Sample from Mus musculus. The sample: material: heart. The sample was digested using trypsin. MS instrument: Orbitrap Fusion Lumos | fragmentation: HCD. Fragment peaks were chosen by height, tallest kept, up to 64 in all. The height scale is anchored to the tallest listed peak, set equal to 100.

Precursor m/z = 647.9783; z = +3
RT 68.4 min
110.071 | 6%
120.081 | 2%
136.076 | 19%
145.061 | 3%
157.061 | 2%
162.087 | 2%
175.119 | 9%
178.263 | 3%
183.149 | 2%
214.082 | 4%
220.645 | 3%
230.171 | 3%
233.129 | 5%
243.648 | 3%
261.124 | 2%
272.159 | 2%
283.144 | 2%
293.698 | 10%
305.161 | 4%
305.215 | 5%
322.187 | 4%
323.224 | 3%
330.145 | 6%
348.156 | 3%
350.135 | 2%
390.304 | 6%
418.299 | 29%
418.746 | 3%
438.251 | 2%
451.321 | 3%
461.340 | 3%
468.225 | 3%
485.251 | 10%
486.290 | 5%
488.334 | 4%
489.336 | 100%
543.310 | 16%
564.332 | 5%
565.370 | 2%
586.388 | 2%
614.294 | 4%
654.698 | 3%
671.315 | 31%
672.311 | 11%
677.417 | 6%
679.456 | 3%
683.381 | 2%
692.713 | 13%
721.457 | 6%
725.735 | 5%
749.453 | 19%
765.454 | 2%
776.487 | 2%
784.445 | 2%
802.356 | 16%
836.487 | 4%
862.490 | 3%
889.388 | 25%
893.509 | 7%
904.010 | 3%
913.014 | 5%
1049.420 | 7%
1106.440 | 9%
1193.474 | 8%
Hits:
1. [+304.2071]-LAPYSGC[+57.0215]SMGEYFR (secure)
Formula: C80[13C]7H129N19[15N]2O25S2
Matched intensity: 70%
Cleavages seen: 13 of 13
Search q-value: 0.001
Species: Mus musculus
Neutral mass: 1940.913 Da
Cleavage: one end was not made by the enzyme
Residues whose order the peaks leave open: none
Annotation: 175.119 is y1, 322.187 is y2, 485.251 is y3, 614.294 is y4, 671.315 is y5, 802.356 is y6, 889.388 is y7, 1049.420 is y8, 1106.440 is y9, 1193.474 is y10, 418.299 is b1, 489.336 is b2, 586.388 is b3, 749.453 is b4, 836.487 is b5, 893.509 is b6, 305.161 is y2-NH3, 468.225 is y3-NH3, 390.304 is a1, 461.340 is a2, 721.457 is a4, 145.061 is internal-SG, 233.129 is internal-PY-CO, 261.124 is internal-PY, 330.145 is internal-PYS-H2O, 348.156 is internal-PYS, 350.135 is internal-GEY, 120.081 is F immonium, 136.076 is Y immonium, 305.215 is whole tag